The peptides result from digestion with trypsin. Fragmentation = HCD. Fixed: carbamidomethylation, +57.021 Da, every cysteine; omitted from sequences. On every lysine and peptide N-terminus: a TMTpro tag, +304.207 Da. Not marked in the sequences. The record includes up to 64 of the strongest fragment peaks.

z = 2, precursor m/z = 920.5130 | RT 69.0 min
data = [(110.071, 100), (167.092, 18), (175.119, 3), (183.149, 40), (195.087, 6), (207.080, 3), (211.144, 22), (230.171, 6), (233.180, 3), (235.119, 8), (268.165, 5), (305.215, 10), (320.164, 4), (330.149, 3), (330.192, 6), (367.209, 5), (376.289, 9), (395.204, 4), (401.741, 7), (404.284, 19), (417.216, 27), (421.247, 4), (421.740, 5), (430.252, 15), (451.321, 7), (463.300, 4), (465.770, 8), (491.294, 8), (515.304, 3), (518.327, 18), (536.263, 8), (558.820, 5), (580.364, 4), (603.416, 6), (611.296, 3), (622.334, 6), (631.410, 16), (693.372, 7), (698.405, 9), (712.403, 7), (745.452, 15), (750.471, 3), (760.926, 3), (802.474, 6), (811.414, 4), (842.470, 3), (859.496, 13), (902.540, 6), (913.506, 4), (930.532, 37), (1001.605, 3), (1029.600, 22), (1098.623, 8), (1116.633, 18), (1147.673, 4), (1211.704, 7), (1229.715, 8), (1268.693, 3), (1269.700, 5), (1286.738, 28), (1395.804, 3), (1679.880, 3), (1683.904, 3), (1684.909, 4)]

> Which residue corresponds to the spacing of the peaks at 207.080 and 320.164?
For a gap of 113.084, the match is leucine or isoleucine (L/I), with residue mass 113.084.

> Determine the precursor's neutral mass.
Result 1839.011 Da; calc: (m/z − 1.00728) × 2.

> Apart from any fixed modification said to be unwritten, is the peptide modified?
No.

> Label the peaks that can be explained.
207.08,y2
320.16,y3
417.22,y4
611.30,y6
811.41,y8
404.28,b1
518.33,b2
631.41,b3
745.45,b4
802.47,b5
859.50,b6
930.53,b7
1029.60,b8
1116.63,b9
1229.72,b10
1286.74,b11
712.40,b12++
760.93,b13++
842.47,b6-NH3
913.51,b7-NH3
1098.62,b9-H2O
1211.70,b10-H2O
376.29,a1
603.42,a3
902.54,a7
1001.61,a8
167.09,internal GH-CO
183.15,internal PI-CO
195.09,internal GH
211.14,internal PI
235.12,internal HP
268.17,internal PIG
395.20,internal SLGH
110.07,Imm-H
305.22,whole tag

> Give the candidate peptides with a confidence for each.
VNINGGAVSLGHPIGM (fairly confident, 90%)

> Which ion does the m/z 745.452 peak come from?
The m/z 745.452 peak is b4, meaning the first 4 residues (VNIN), charge 1+.

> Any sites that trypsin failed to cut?
Count: 0.

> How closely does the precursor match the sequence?
Expected m/z 920.5071; deviation +6.4 ppm.